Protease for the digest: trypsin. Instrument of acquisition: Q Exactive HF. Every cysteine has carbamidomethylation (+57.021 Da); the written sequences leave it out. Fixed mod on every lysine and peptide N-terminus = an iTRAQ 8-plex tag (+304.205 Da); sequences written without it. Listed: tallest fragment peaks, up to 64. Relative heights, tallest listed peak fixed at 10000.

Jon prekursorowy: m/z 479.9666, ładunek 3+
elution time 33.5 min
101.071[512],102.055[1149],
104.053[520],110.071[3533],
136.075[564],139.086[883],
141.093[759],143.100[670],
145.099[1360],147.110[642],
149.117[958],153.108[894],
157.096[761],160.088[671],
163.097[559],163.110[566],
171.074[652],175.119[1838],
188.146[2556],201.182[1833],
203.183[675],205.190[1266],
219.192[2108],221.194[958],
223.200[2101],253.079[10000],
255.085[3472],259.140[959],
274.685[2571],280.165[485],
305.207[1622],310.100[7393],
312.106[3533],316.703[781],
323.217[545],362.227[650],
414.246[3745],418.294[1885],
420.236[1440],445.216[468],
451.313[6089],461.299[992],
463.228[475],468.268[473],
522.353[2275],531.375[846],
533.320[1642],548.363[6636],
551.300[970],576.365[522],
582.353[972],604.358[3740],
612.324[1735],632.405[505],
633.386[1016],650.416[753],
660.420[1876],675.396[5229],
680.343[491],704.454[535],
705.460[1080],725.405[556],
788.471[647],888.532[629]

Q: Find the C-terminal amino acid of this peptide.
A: Lysine, symbol K.

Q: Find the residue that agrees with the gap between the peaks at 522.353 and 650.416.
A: The residue mass of glutamine (Q) is 128.059, which matches the gap of 128.063.

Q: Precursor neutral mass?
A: 1436.878 Da = 3 × (m/z − 1.00728).

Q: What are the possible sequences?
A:
* DLAAIQAK - 99%

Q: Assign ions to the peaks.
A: immonium Q (101.071) | b_1+ (420.236) | y_1+ (451.313) | y_2+ (522.353) | b_2+ (533.320) | a_3+ (576.365) | b_3+ (604.358) | y_3-NH3+ (633.386) | y_3+ (650.416) | b_4+ (675.396) | b_5+ (788.471) | y_6-NH3+ (888.532)
Looks chimeric with: LLEVEHPAAR, charge 3, m/z 480.28; its peaks: y_1+ (175.119) | y_4+ (414.246) | b_2+ (531.375) | y_5+ (551.300) | b_3+ (660.420) | y_6+ (680.343)